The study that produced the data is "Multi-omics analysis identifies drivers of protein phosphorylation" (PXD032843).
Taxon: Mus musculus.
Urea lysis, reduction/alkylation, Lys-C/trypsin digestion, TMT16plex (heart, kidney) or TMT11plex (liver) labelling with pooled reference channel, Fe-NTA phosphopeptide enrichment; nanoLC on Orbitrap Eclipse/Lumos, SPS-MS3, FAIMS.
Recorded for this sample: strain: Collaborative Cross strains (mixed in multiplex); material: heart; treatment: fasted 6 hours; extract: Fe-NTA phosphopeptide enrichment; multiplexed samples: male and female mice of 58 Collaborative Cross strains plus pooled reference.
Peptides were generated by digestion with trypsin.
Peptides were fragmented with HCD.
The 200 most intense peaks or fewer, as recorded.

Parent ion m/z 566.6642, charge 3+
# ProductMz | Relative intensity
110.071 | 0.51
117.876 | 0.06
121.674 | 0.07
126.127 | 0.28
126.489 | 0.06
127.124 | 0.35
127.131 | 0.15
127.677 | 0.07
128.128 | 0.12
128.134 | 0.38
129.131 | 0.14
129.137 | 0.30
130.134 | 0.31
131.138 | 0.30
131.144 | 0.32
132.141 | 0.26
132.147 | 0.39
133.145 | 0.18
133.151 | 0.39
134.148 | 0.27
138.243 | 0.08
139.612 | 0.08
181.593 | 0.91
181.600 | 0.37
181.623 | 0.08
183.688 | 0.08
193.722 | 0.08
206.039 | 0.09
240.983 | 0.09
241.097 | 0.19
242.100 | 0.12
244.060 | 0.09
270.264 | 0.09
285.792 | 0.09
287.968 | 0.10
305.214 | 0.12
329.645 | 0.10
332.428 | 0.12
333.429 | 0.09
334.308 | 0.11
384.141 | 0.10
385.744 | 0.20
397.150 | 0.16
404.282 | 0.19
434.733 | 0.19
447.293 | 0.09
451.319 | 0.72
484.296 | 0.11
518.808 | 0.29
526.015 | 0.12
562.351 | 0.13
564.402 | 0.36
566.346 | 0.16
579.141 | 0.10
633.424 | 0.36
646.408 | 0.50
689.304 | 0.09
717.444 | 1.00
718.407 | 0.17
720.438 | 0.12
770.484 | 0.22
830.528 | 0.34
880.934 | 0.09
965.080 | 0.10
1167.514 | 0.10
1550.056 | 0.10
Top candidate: [+304.2071]-VLEALHS[+79.9663]IK[+304.2071], firm, 99%
Monoisotopic mass: 1696.9774 Da | Precursor error: -3.9 ppm | Share of listed intensity explained: 66% | Taxon: Mus musculus | Order taken from the database: L2-E3
Peaks accounted for:
451.319: y1
564.402: y2
434.733: y4²⁺
404.282: b1
646.408: b3
717.444: b4
830.528: b5
484.296: b6²⁺
633.424: y3-H3PO4
770.484: y4-H3PO4
385.744: y4-H3PO4²⁺
518.808: b7-H3PO4²⁺
110.071: imm(H)
305.214: cleaved tag
126.127: reporter ion
127.124: reporter ion
127.131: reporter ion
128.128: reporter ion
128.134: reporter ion
129.131: reporter ion
129.137: reporter ion
130.134: reporter ion
131.138: reporter ion
131.144: reporter ion
132.141: reporter ion
132.147: reporter ion
133.145: reporter ion
133.151: reporter ion
134.148: reporter ion